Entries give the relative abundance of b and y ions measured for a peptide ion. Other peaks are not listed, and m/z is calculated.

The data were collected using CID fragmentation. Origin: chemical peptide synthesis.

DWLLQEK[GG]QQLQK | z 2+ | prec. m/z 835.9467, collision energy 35
  778.433 <999> "y(11) 2+"
  1143.612 <819> "y(8)"
  1015.553 <709> "y(7)"
  685.394 <669> "y(10) 2+"
  415.198 <659> "b(3)"
  886.510 <539> "y(6)"
  302.114 <529> "b(2)"
  628.852 <470> "y(9) 2+"
  644.373 <400> "y(5)"
  1256.696 <390> "y(9)"
  516.314 <280> "y(4)"
  785.383 <270> "b(6)"
  528.282 <250> "b(4)"
  1396.722 <220> "b(10)"
  1524.781 <210> "b(11)"
  388.255 <200> "y(3)"
  1155.579 <170> "b(8)"
  1283.638 <170> "b(9)"
  762.894 <150> "b(11) 2+"
  1027.521 <150> "b(7)"
  275.171 <120> "y(2)"
  656.340 <110> "b(5)"
  572.309 <80> "y(8) 2+"
  698.865 <60> "b(10) 2+"
  1369.780 <40> "y(10)"
  642.323 <30> "b(9) 2+"
  578.293 <20> "b(8) 2+"

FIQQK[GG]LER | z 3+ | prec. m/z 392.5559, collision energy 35
  458.254 <999> "y(6) 2+"
  330.195 <829> "y(4) 2+"
  417.246 <789> "y(3)"
  304.162 <669> "y(2)"
  261.160 <589> "b(2)"
  514.796 <370> "y(7) 2+"
  380.211 <210> "b(5) 2+"
  517.277 <180> "b(4)"
  175.119 <150> "y(1)"
  436.753 <110> "b(6) 2+"
  501.274 <60> "b(7) 2+"
  659.383 <40> "y(4)"
  759.415 <30> "b(5)"
  209.126 <20> "y(3) 2+"
  787.442 <20> "y(5)"

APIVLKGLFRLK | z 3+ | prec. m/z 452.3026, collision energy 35
  593.905 <999> "y(10) 2+"
  537.363 <484> "y(9) 2+"
  396.771 <303> "b(8) 2+"
  487.829 <242> "y(8) 2+"
  642.432 <242> "y(11) 2+"
  367.240 <121> "y(6) 2+"
  431.287 <91> "y(7) 2+"
  563.366 <91> "y(4)"
  733.472 <91> "y(6)"
  169.097 <61> "b(2)"
  282.181 <61> "b(3)"
  494.334 <61> "b(5)"
  604.898 <61> "b(11) 2+"
  381.250 <30> "b(4)"

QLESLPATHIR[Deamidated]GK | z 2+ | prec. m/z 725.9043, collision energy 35
  880.500 <999> "y(8)"
  571.309 <120> "b(5)"
  1080.616 <90> "y(10)"
  611.362 <70> "y(5)"
  661.875 <70> "y(12) 2+"
  1209.659 <70> "y(11)"
  440.754 <60> "y(8) 2+"
  540.812 <60> "y(10) 2+"
  993.584 <60> "y(9)"
  1247.674 <60> "b(11)"
  361.219 <50> "y(3)"
  605.333 <50> "y(11) 2+"
  652.852 <50> "b(12) 2+"
  712.410 <50> "y(6)"
  1090.589 <50> "b(10)"
  371.193 <40> "b(3)"
  242.150 <30> "b(2)"
  458.225 <30> "b(4)"
  474.303 <30> "y(4)"
  783.447 <20> "y(7)"
  1304.696 <20> "b(12)"
  204.134 <10> "y(2)"
  497.296 <10> "y(9) 2+"
  624.341 <10> "b(11) 2+"
  668.361 <10> "b(6)"
  977.505 <10> "b(9)"

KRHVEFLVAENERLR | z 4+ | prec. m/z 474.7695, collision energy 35
  623.849 <999> "y(10) 2+"
  493.773 <629> "y(8) 2+"
  444.304 <579> "y(3)"
  550.315 <569> "y(9) 2+"
  688.370 <290> "y(11) 2+"
  455.767 <240> "b(7) 2+"
  325.690 <160> "b(5) 2+"
  399.224 <130> "b(6) 2+"
  344.198 <120> "y(5) 2+"
  505.301 <110> "b(8) 2+"
  441.910 <90> "b(11) 3+"
  589.992 <90> "y(14) 3+"
  261.169 <80> "b(4) 2+"
  537.958 <80> "y(13) 3+"
  408.720 <60> "y(6) 2+"
  605.341 <60> "b(10) 2+"
  422.262 <50> "b(3)"
  650.373 <50> "b(5)"
  540.819 <40> "b(9) 2+"
  416.235 <30> "y(10) 3+"
  521.331 <30> "b(4)"
  737.904 <30> "y(12) 2+"
  175.119 <20> "y(1)"
  222.656 <20> "y(3) 2+"
  329.517 <20> "y(8) 3+"
  367.212 <20> "y(9) 3+"
  484.925 <20> "b(12) 3+"
  492.272 <20> "y(12) 3+"
  536.958 <20> "b(13) 3+"
  726.883 <20> "b(12) 2+"
  797.442 <20> "b(6)"
  211.635 <10> "b(3) 2+"
  285.203 <10> "b(2)"
  288.203 <10> "y(2)"
  574.653 <10> "b(14) 3+"

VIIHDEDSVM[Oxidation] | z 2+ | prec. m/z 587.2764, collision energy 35
  1008.500 <999> "b(9)"
  578.330 <220> "b(5)"
  909.431 <140> "b(8)"
  822.399 <120> "b(7)"
  961.393 <80> "y(8)"
  265.122 <70> "y(2)"
  707.372 <60> "b(6)"
  166.053 <50> "y(1)"
  352.154 <40> "y(3)"
  463.303 <40> "b(4)"
  467.181 <40> "y(4)"
  504.753 <30> "b(9) 2+"
  213.160 <20> "b(2)"
  711.250 <20> "y(6)"
  848.309 <20> "y(7)"
  455.219 <10> "b(8) 2+"
  481.200 <10> "y(8) 2+"
  537.742 <10> "y(9) 2+"

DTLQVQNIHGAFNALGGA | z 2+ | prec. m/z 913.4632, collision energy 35
  811.918 <999> "b(15) 2+"
  840.429 <529> "b(16) 2+"
  868.939 <460> "b(17) 2+"
  755.376 <450> "b(14) 2+"
  1141.575 <220> "y(12)"
  1177.596 <190> "b(11)"
  1324.664 <170> "b(12)"
  1269.633 <150> "y(13)"
  1509.745 <150> "b(14)"
  557.293 <110> "b(5)"
  649.330 <100> "y(7)"
  1368.702 <100> "y(14)"
  1438.707 <100> "b(13)"
  748.884 <90> "y(15) 2+"
  805.426 <80> "y(16) 2+"
  502.262 <70> "y(6)"
  1027.532 <70> "y(11)"
  317.182 <60> "y(4)"
  458.225 <60> "b(4)"
  685.352 <60> "b(6)"
  720.367 <60> "y(8)"
  777.389 <60> "y(9)"
  1049.537 <60> "b(9)"
  799.394 <50> "b(7)"
  855.950 <50> "y(17) 2+"
  388.219 <40> "y(5)"
  719.857 <30> "b(13) 2+"
  662.836 <20> "b(12) 2+"
  1106.559 <20> "b(10)"
  1496.760 <20> "y(15)"
  330.166 <10> "b(3)"
  571.291 <10> "y(12) 2+"
  589.302 <10> "b(11) 2+"
  1622.828 <10> "b(15)"

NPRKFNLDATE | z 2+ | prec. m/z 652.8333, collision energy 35
  643.367 <999> "b(5)"
  579.307 <813> "b(10) 2+"
  870.494 <581> "b(7)"
  493.264 <465> "b(8) 2+"
  528.783 <360> "b(9) 2+"
  595.812 <302> "y(10) 2+"
  757.410 <267> "b(6)"
  985.521 <232> "b(8)"
  547.285 <186> "y(9) 2+"
  548.256 <186> "y(5)"
  435.172 <174> "y(4)"
  1056.558 <163> "b(9)"
  496.299 <151> "b(4)"
  809.368 <139> "y(7)"
  937.463 <116> "y(8)"
  249.108 <105> "y(2)"
  368.204 <81> "b(3)"
  662.299 <70> "y(6)"
  469.235 <58> "y(8) 2+"
  320.145 <46> "y(3)"
  379.209 <35> "b(6) 2+"
  212.103 <23> "b(2)"
  1093.564 <23> "y(9)"
  1157.606 <12> "b(10)"

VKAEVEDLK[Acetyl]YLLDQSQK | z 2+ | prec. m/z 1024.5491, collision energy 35
  994.520 <999> "y(8)"
  1164.626 <539> "y(9)"
  1443.809 <539> "b(12)"
  1277.710 <490> "y(10)"
  1054.578 <480> "b(9)"
  1521.780 <480> "y(12)"
  831.457 <460> "y(7)"
  718.373 <430> "y(6)"
  1330.725 <420> "b(11)"
  1217.641 <410> "b(10)"
  1558.836 <410> "b(13)"
  605.289 <390> "y(5)"
  1392.737 <380> "y(11)"
  771.388 <270> "b(7)"
  490.262 <230> "y(4)"
  884.472 <230> "b(8)"
  1620.848 <210> "y(13)"
  1820.928 <190> "y(15)"
  975.015 <160> "y(16) 2+"
  1749.891 <120> "y(14)"
  1686.895 <110> "b(14)"
  527.319 <90> "b(5)"
  362.203 <80> "y(3)"
  656.361 <80> "b(6)"
  428.250 <70> "b(4)"
  1773.927 <50> "b(15)"
  951.496 <40> "b(16) 2+"
  910.967 <30> "y(15) 2+"
  843.951 <20> "b(14) 2+"
  1901.985 <20> "b(16)"
  639.359 <10> "y(10) 2+"
  696.872 <10> "y(11) 2+"
  779.922 <10> "b(13) 2+"

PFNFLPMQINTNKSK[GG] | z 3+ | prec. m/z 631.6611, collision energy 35
  619.324 <999> "b(5)"
  805.416 <539> "y(6)"
  824.927 <460> "y(13) 2+"
  975.476 <330> "b(8)"
  691.373 <310> "y(5)"
  590.326 <290> "y(4)"
  506.240 <240> "b(4)"
  918.500 <240> "y(7)"
  816.914 <220> "b(14) 2+"
  589.303 <210> "y(9) 2+"
  767.906 <170> "y(12) 2+"
  847.417 <160> "b(7)"
  694.372 <150> "y(11) 2+"
  261.156 <140> "y(1)"
  348.188 <140> "y(2)"
  359.171 <130> "b(3)"
  459.754 <120> "y(7) 2+"
  476.283 <110> "y(3)"
  898.462 <100> "y(14) 2+"
  403.212 <90> "y(6) 2+"
  716.377 <90> "b(6)"
  1088.560 <90> "b(9)"
  245.128 <70> "b(2)"
  773.398 <60> "b(13) 2+"
  523.783 <50> "y(8) 2+"
  637.830 <40> "y(10) 2+"
  1046.559 <30> "y(8)"
  1202.603 <20> "b(10)"
  346.190 <10> "y(5) 2+"
  1177.599 <10> "y(9)"
  1274.652 <10> "y(10)"

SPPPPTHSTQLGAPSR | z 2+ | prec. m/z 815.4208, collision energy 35
  723.378 <999> "y(14) 2+"
  1348.697 <120> "y(13)"
  674.852 <100> "y(13) 2+"
  771.905 <70> "y(15) 2+"
  1445.750 <70> "y(14)"
  626.326 <30> "y(12) 2+"
  714.357 <30> "b(7)"
  1251.644 <30> "y(12)"
  916.485 <20> "y(9)"
  1053.544 <20> "y(10)"
  1271.638 <20> "b(13)"
  359.204 <10> "y(3)"

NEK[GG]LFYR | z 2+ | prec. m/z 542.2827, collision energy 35
  485.251 <999> "y(3)"
  598.335 <629> "y(4)"
  486.231 <450> "b(3)"
  338.182 <360> "y(2)"
  599.315 <360> "b(4)"
  840.473 <360> "y(5)"
  420.740 <170> "y(5) 2+"
  746.383 <140> "b(5)"
  909.446 <100> "b(6)"
  175.119 <80> "y(1)"
  244.093 <70> "b(2)"
  969.515 <20> "y(6)"

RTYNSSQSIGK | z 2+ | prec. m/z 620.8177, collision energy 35
  1037.501 <999> "b(9)"
  924.417 <460> "b(8)"
  837.385 <370> "b(7)"
  1094.522 <360> "b(10)"
  204.134 <300> "y(2)"
  404.250 <220> "y(4)"
  462.712 <190> "b(8) 2+"
  709.326 <160> "b(6)"
  317.218 <150> "y(3)"
  535.262 <130> "b(4)"
  1084.527 <80> "y(10)"
  421.219 <50> "b(3)"
  532.309 <50> "y(5)"
  706.373 <50> "y(7)"
  820.416 <50> "y(8)"
  983.479 <40> "y(9)"
  419.196 <30> "b(7) 2+"
  258.156 <10> "b(2)"